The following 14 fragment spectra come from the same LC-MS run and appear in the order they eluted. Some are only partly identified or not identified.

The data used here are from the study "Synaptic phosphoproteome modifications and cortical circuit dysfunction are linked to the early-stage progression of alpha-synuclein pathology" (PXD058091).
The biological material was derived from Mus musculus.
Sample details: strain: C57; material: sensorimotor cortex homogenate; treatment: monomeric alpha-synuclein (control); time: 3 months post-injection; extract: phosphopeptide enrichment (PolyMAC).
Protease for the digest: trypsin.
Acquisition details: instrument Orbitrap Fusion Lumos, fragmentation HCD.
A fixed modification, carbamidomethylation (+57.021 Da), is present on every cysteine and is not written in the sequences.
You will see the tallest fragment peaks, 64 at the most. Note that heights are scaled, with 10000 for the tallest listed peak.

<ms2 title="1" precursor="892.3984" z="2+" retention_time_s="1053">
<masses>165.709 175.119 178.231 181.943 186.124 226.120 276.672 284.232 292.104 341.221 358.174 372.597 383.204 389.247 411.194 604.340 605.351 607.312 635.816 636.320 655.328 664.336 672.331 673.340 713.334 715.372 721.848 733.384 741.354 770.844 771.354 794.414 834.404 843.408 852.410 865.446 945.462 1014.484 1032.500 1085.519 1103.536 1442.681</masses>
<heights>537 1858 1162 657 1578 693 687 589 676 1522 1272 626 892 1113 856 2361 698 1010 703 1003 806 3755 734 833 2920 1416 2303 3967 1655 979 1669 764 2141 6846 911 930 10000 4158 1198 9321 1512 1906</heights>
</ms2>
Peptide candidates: {"GSVNGGKAS[Phospho]PDESQTLR via the M+1 peak": "55%", "GS[Phospho]VN[Deamidated]GGKASPDESQTLR": "35%"}
Protein match: Disks large-associated protein 1 (Dlgap1, Q9D415)
Interpreted peaks (best match):
  175.119 y1
  186.124 internal GK
  226.120 b3-H2O
  358.174 b4
  389.247 y3
  604.340 y5
  607.312 y11-H3PO4^2+
  635.816 y12-H3PO4^2+
  636.320 y12-H3PO4^2+ isotope
  664.336 y13-H3PO4^2+
  715.372 y6-H2O
  733.384 y6
  945.462 y8
  1014.484 y9-H3PO4
  1085.519 y10-H3PO4

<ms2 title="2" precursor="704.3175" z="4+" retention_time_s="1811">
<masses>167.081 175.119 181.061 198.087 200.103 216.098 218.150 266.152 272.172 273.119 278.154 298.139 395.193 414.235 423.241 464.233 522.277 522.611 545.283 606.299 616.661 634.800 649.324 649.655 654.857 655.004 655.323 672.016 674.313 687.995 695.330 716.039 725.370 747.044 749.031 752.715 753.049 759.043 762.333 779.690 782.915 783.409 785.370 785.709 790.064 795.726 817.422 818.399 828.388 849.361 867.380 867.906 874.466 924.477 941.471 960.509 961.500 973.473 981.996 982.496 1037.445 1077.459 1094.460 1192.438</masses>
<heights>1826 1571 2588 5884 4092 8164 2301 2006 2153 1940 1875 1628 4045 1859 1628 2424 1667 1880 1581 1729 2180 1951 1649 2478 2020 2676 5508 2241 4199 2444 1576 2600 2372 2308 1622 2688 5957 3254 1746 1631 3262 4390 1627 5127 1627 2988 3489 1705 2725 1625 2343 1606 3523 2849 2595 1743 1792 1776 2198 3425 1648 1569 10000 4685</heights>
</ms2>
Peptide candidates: {"GSAQES[Phospho]LDTIS[Phospho]PKNQHDEKELQAK via the M+1 peak": "30%"}
Interpreted peaks:
  198.087 b3-H2O
  216.098 b3
  218.150 y2
  414.235 y7-H2O^2+
  423.241 y7^2+
  522.277 y13^3+
  522.611 y13^3+ isotope
  649.324 y16^3+
  649.655 y16^3+ isotope
  725.370 y12-H2O^2+
  782.915 y13^2+
  817.422 y14-H3PO4^2+
  924.477 y16-H3PO4^2+
  960.509 y8
  973.473 y16^2+
  981.996 y17-H3PO4^2+
  982.496 y17-H3PO4^2+ isotope

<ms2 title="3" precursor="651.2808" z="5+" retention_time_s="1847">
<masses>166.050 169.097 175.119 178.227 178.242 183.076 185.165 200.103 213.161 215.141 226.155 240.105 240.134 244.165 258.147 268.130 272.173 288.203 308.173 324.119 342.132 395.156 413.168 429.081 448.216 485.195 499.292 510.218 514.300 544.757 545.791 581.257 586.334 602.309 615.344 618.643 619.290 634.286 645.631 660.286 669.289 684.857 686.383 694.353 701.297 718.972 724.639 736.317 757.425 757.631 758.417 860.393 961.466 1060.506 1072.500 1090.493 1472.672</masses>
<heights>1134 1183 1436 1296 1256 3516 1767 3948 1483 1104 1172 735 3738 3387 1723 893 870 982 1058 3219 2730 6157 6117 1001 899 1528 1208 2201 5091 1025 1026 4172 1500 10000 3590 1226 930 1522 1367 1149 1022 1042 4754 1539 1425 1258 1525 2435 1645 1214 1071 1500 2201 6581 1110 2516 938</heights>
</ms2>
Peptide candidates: {"AQPSDNAPEKGNKS[Phospho]PS[Phospho]PPPDGS[Phospho]PAATPEIR": "40%", "AQPS[Phospho]DNAPEKGNKSPS[Phospho]PPPDGS[Phospho]PAATPEIR": "5%", "AQPS[Phospho]DNAPEKGNKS[Phospho]PSPPPDGS[Phospho]PAATPEIR": "5%"}
Interpreted peaks (best match):
  175.119 y1
  183.076 b2-NH3
  200.103 b2
  240.134 internal PAA
  288.203 y2
  308.173 y5^2+
  514.300 y4
  615.344 y5
  686.383 y6
  757.425 y7

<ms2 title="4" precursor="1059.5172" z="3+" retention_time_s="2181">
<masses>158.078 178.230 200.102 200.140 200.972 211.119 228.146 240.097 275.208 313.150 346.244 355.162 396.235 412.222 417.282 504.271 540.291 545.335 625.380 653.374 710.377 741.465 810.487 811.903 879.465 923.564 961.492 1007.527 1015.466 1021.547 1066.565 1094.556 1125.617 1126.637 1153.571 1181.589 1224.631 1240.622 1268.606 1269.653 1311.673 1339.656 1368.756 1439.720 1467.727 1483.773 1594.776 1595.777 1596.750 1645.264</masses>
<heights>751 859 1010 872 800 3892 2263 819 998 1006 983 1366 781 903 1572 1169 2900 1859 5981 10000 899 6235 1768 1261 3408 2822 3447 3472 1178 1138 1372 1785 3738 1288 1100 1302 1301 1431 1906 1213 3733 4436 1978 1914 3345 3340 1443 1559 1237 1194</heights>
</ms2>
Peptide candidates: {"ARPSQLPEQSSSAQQN[Deamidated]GSVSDIS[Phospho]PVQAAKK": "75%", "ARPSQLPEQSSSAQQNGSVSDIS[Phospho]PVQAAKK via the M+1 peak": "10%"}
Protein match: Kinesin-like protein KIF2A (Kif2a, P28740)
Interpreted peaks (best match):
  200.102 internal AQ
  200.140 internal AK
  211.119 b2-NH3
  228.146 b2
  275.208 y2
  313.150 internal PSQ
  346.244 y3
  355.162 internal PEQ
  412.222 b4
  417.282 y4
  504.271 b9^2+
  540.291 b5
  545.335 y5
  625.380 a6
  653.374 b6
  741.465 y7
  810.487 y8-H3PO4
  879.465 b8
  923.564 y9-H3PO4
  1007.527 b9
  1021.547 y9
  1066.565 a10
  1094.556 b10
  1125.617 y11-H3PO4
  1181.589 b11
  1240.622 a12
  1268.606 b12
  1311.673 a13
  1339.656 b13
  1368.756 y14-H3PO4
  1439.720 a14
  1467.727 b14
  1483.773 y15-H3PO4
  1595.777 b15

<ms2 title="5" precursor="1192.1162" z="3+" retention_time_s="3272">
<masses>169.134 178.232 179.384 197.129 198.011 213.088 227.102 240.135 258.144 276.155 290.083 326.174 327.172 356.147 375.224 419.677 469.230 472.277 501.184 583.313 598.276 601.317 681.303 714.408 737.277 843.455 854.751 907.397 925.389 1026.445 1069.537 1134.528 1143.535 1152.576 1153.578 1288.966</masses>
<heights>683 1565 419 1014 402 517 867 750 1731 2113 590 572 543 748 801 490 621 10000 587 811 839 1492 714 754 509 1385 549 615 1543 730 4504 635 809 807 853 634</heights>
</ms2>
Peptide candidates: {"GSAES[Phospho]PDEGITTT[Phospho]EGEGECEQT[Phospho]PEELEPVEK": "30%", "GSAES[Phospho]PDEGITT[Phospho]TEGEGECEQT[Phospho]PEELEPVEK": "25%", "GSAES[Phospho]PDEGIT[Phospho]TTEGEGECEQT[Phospho]PEELEPVEK": "10%", "GS[Phospho]AESPDEGITTT[Phospho]EGEGECEQT[Phospho]PEELEPVEK": "5%"}
Interpreted peaks (best match):
  169.134 internal PV-CO
  197.129 internal PV
  213.088 internal PD
  227.102 internal PE
  258.144 y2-H2O
  276.155 y2
  290.083 internal EC
  356.147 internal PEE
  375.224 y3
  469.230 internal PEEL
  472.277 y4
  583.313 y5-H2O
  598.276 internal PEELE
  601.317 y5
  681.303 y11-NH3^2+
  714.408 y6
  843.455 y7
  925.389 b10-H3PO4
  1026.445 b11-H3PO4
  1069.537 y9
  1152.576 y10-H3PO4
  1153.578 y10-H3PO4 isotope

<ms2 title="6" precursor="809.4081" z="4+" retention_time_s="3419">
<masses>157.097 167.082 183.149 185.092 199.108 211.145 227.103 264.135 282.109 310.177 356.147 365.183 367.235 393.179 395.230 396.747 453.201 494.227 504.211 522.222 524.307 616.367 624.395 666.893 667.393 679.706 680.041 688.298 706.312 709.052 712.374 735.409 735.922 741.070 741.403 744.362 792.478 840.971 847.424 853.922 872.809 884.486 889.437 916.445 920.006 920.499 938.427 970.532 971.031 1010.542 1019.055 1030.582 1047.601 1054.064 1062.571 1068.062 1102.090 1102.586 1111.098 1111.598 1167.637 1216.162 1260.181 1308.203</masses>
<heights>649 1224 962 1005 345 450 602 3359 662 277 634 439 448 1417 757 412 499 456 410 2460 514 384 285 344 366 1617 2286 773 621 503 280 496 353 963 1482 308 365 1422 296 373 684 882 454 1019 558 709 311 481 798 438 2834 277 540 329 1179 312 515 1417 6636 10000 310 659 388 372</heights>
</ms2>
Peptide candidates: {"S[Phospho]PPEEPSPLPSPTASPNHTLAPASPAPVRPR": "95%", "SPPEEPS[Phospho]PLPSPTASPNHTLAPASPAPVRPR": "5%"}
Modified residues: phosphorylation on S1
Molecular formula: C139H221N40O47P
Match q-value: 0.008
Order not fixed by the main ion series: S1-E5, P6-S7, P16-H18, L20-A21, P22-S24, P25-A26, P27-R31
Interpreted peaks (best match):
  157.097 internal PS-CO
  167.082 b2-H3PO4
  183.149 internal PL-CO
  185.092 internal PS
  199.108 internal PT
  211.145 internal PL
  227.103 internal PE
  264.135 b3-H3PO4
  356.147 internal PEE
  393.179 b4-H3PO4
  395.230 internal PSPL
  396.747 y7^2+
  453.201 internal PPEE
  522.222 b5-H3PO4
  524.307 y10^2+
  616.367 y12^2+
  624.395 y5
  666.893 y13^2+
  667.393 y13^2+ isotope
  679.706 y20^3+
  680.041 y20^3+ isotope
  706.312 b7-H3PO4
  741.070 y22^3+
  741.403 y22^3+ isotope
  792.478 y7
  840.971 y16^2+
  884.486 y17^2+
  916.445 b9-H3PO4
  920.006 y18^2+
  970.532 y19^2+
  971.031 y19^2+ isotope
  1010.542 y20-NH3^2+
  1019.055 y20^2+
  1030.582 y10-NH3
  1047.601 y10
  1054.064 y21-NH3^2+
  1062.571 y21^2+
  1102.090 y22-H2O^2+
  1102.586 y22-NH3^2+
  1111.098 y22^2+
  1111.598 y22^2+ isotope
  1167.637 y23^2+
  1216.162 y24^2+
  1308.203 y26^2+

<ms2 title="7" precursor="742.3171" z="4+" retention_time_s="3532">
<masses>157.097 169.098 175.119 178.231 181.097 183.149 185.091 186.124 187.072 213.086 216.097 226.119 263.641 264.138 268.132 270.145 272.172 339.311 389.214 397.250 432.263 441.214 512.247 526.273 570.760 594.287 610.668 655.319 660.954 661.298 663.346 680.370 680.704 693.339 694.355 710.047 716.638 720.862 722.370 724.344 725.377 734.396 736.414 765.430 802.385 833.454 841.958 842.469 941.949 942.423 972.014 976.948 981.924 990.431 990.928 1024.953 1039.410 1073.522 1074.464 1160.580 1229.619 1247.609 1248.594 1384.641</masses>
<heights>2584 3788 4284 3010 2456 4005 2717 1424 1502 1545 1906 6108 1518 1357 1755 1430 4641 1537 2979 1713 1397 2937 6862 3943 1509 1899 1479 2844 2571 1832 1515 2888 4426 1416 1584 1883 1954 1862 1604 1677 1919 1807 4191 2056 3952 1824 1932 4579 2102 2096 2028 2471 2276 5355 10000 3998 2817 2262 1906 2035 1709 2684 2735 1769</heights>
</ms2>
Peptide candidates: {"APQSGAPLPS[Phospho]S[Phospho]GN[Deamidated]EQHSSASIFEHVDR": "40%", "APQSGAPLPS[Phospho]S[Phospho]GNEQHSSASIFEHVDR via the M+1 peak": "30%", "APQSGAPLPS[Phospho]S[Phospho]GNEQ[Deamidated]HSSASIFEHVDR": "10%"}
Interpreted peaks (best match):
  169.098 b2
  175.119 y1
  216.097 internal SGA
  226.119 internal GAP
  263.641 y4^2+
  268.132 y6^3+
  389.214 y3
  441.214 b5
  512.247 b6
  526.273 y4
  655.319 y5
  660.954 y17^3+
  722.370 b8
  802.385 y6
  1073.522 y9
  1160.580 y10
  1247.609 y11
  1384.641 y12

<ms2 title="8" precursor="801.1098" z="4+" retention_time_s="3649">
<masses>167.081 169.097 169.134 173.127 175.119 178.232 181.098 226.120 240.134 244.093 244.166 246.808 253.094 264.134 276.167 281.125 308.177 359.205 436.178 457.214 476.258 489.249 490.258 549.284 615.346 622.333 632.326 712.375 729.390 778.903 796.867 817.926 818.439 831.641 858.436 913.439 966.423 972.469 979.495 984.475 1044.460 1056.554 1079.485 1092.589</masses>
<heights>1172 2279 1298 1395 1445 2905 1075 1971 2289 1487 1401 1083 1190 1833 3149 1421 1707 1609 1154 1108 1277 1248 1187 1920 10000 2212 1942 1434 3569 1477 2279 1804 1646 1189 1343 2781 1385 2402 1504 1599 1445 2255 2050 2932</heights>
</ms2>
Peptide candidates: {"VDNSSLTGESEPQTRS[Phospho]PDFTNENPLETR via the M+1 peak": "25%", "VDNS[Phospho]SLTGESEPQTRSPDFTNENPLETR via the M+1 peak": "10%", "VDNSS[Phospho]LTGESEPQTRSPDFTNENPLETR via the M+1 peak": "10%", "VDNSSLTGES[Phospho]EPQTRSPDFTNENPLETR via the M+1 peak": "5%"}
Interpreted peaks (best match):
  175.119 y1
  276.167 y2
  308.177 y5^2+
  615.346 y5
  729.390 y6
  858.436 y7
  972.469 y8

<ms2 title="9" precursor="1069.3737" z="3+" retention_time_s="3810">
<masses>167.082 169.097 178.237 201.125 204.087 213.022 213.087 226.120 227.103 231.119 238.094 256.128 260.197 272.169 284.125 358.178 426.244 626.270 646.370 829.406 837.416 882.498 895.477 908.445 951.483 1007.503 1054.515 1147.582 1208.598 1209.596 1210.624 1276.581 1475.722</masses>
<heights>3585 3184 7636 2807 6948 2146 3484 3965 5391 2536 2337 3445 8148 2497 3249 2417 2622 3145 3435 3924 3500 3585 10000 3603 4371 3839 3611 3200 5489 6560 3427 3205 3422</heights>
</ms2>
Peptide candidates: {"VTET[Phospho]EDDS[Phospho]DS[Phospho]DSDDDEDDVHVTIGDIK": "15%", "VTET[Phospho]EDDS[Phospho]DSDS[Phospho]DDDEDDVHVTIGDIK": "10%", "VTETEDDS[Phospho]DS[Phospho]DS[Phospho]DDDEDDVHVTIGDIK": "10%", "VTET[Phospho]EDDSDS[Phospho]DS[Phospho]DDDEDDVHVTIGDIK": "10%"}
Interpreted peaks (best match):
  201.125 b2
  260.197 y2
  646.370 y6
  882.498 y8

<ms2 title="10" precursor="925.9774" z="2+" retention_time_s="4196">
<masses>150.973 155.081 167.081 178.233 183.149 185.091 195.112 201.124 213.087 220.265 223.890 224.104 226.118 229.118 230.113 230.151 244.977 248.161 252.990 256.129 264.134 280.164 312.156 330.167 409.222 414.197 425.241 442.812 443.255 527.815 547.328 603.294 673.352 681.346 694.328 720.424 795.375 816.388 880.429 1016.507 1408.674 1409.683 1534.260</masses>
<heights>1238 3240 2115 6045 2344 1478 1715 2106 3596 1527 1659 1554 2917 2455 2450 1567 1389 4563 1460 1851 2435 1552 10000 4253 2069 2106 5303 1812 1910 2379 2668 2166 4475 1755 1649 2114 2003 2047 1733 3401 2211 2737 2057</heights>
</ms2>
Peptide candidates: {"[Formyl]-SITIANQTNCPLYVTK": "40%"}
Interpreted peaks:
  201.124 a2
  229.118 b2
  230.151 y2-H2O
  248.161 y2
  312.156 b3-H2O
  330.167 b3
  425.241 b4-H2O
  443.255 b4
  603.294 y10-H2O^2+
  720.424 y6
  1408.674 y12
  1409.683 y12 isotope

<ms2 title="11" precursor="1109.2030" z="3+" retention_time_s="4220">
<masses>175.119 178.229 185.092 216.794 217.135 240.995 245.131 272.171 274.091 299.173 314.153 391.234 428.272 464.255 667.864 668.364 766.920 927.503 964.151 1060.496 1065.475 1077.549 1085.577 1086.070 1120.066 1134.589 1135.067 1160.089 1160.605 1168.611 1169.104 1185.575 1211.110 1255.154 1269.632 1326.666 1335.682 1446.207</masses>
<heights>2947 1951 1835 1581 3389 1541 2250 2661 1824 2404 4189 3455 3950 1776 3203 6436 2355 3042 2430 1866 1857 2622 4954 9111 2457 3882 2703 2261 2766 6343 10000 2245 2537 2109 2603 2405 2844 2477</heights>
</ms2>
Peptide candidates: {"MLSVQCATPS[Phospho]PPTSPASPTPPVNPLSSDRPR via the M+1 peak": "75%", "MLSVQCATPSPPTSPAS[Phospho]PTPPVNPLSSDRPR via the M+1 peak": "5%"}
Interpreted peaks (best match):
  175.119 y1
  217.135 a2
  245.131 b2
  272.171 y2
  314.153 b3-H2O
  428.272 y3
  464.255 y8^2+
  667.864 y12^2+
  668.364 y12^2+ isotope
  766.920 y14^2+
  927.503 y8
  1085.577 y21^2+
  1086.070 y21^2+ isotope
  1120.066 y22-H3PO4^2+
  1168.611 y23-H3PO4^2+
  1169.104 y23-H3PO4^2+ isotope

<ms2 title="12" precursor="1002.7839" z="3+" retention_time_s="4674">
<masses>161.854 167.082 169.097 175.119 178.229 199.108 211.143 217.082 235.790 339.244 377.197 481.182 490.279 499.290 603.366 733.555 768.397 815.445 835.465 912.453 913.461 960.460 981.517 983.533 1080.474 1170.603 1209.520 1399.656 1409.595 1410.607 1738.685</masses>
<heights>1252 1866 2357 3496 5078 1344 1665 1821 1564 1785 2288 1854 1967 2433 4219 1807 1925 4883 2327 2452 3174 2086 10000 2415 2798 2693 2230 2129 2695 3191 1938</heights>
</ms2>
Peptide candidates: {"DMPHPLAGSSSEEAVGGDSTPS[Phospho]PDLLMAR via the M+2 peak": "90%"}
Modified residues: phosphorylation on S22
Molecular formula: C121H195N34O49PS2
Protein match: Sorting nexin-30 (Snx30, Q8CE50)
Order not fixed by the main ion series: D1-H4, P5-S11, E13-A14, V15-S22, P23-D24, M27-A28
Interpreted peaks:
  175.119 y1
  199.108 internal TP
  211.143 internal PL
  217.082 internal SE
  377.197 y3
  481.182 b4
  490.279 y4
  603.366 y5
  815.445 y7
  981.517 y9-H3PO4
  1080.474 b11
  1209.520 b12
  1409.595 b14
  1410.607 b14 isotope

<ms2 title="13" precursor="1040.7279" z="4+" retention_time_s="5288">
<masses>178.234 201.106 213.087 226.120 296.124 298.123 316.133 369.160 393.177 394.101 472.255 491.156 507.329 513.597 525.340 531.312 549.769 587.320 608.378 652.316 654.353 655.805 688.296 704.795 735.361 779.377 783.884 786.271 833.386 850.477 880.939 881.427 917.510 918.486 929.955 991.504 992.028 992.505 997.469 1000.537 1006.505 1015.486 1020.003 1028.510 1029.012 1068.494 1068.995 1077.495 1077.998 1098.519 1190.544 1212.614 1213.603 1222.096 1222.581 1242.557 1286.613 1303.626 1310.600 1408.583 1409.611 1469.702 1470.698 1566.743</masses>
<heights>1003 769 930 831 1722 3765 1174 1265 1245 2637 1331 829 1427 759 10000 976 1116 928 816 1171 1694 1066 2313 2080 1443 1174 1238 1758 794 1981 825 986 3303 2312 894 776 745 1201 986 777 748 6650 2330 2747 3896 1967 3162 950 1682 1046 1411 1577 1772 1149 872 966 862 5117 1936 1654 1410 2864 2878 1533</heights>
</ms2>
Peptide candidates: {"IPQEPRPSPEGDPS[Phospho]PPPPPTPMSALVPDT[Phospho]PPDT[Phospho]PPALK": "85%"}
Modified residues: phosphorylation on S14, phosphorylation on T29 and phosphorylation on T33
Molecular formula: C176H278N43O65P3S
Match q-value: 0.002
Protein match: MAP7 domain-containing protein 1 (Map7d1, A2AJI0)
Order not fixed by the main ion series: I1-D12, P13-T20, P21-V26, P27-T29, P30-T33, P34-K38
Interpreted peaks:
  213.087 internal DP
  226.120 internal PQ
  298.123 internal PMS-H2O
  316.133 internal PMS
  394.101 internal PDT[Phospho]
  491.156 internal PDT[Phospho]P
  525.340 y5
  549.769 y10-H3PO4^2+
  587.320 internal PPPPPT
  608.378 y6-H3PO4
  652.316 b12^2+
  655.805 y12-H3PO4^2+
  704.795 y12^2+
  735.361 b14-H3PO4^2+
  783.884 b15-H3PO4^2+
  880.939 b17-H3PO4^2+
  917.510 y9-H3PO4
  997.469 y9-H2O
  1015.486 y9
  1028.510 b20-H3PO4^2+
  1029.012 b20-H3PO4^2+ isotope
  1068.494 b20-H2O^2+
  1068.995 b20-NH3^2+
  1077.495 b20^2+
  1077.998 b20^2+ isotope
  1098.519 y10-H3PO4
  1286.613 b12-NH3
  1303.626 b12
  1310.600 y12-H3PO4
  1408.583 y12
  1469.702 b14-H3PO4
  1470.698 b14-H3PO4 isotope
  1566.743 b15-H3PO4

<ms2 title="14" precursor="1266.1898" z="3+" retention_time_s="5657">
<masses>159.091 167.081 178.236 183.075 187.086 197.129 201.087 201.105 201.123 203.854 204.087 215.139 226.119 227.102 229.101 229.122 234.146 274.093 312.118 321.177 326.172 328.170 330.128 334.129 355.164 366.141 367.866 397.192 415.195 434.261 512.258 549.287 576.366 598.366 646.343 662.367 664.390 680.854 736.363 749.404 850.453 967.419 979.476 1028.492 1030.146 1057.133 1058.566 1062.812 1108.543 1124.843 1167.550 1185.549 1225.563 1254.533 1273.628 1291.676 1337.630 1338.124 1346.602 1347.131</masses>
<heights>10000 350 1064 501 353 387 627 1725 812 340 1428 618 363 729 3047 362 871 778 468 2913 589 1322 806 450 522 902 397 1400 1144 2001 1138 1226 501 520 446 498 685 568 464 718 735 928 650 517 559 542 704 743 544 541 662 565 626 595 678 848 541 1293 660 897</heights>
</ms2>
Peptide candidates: {"DLWPMVS[Phospho]PEDTQS[Phospho]LSFSEES[Phospho]PSKETSLDISSK": "50%", "DLWPMVS[Phospho]PEDT[Phospho]QSLSFSEES[Phospho]PSKETSLDISSK": "30%"}
Interpreted peaks (best match):
  159.091 imm(W)
  201.105 internal PM-CO
  201.123 a2
  227.102 internal PE
  229.101 internal PM
  229.122 b2
  234.146 y2
  321.177 y3
  328.170 internal PMV
  397.192 b3-H2O
  415.195 b3
  434.261 y4
  512.258 b4
  549.287 y5
  646.343 y12^2+
  662.367 y6
  680.854 y13-H3PO4^2+
  749.404 y7
  850.453 y8
  967.419 y17-NH3^2+
  1291.676 y12